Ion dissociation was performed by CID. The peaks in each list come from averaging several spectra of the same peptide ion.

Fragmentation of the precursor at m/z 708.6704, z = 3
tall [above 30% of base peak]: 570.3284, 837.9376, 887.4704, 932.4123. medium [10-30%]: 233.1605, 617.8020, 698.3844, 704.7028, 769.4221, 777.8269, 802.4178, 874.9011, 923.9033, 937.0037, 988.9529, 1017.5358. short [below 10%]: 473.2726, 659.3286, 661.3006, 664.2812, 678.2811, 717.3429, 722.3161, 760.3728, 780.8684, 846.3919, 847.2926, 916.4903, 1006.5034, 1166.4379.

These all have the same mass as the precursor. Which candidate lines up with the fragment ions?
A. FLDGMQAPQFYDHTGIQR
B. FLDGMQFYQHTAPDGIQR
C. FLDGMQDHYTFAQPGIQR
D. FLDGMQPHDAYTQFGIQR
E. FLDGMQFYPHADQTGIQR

C.

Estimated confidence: 0.99
Fragment annotation: 233.1605 = a2, 473.2726 = y4, 570.3284 = y5, 659.3286 = y11++, 678.2811 = b11++, 698.3844 = y6, 769.4221 = y7, 777.8269 = b13++, 780.8684 = y13++, 846.3919 = y14++, 874.9011 = y15++, 916.4903 = y8, 923.9033 = y16-NH3++, 932.4123 = y16++, 988.9529 = y17++, 1017.5358 = y9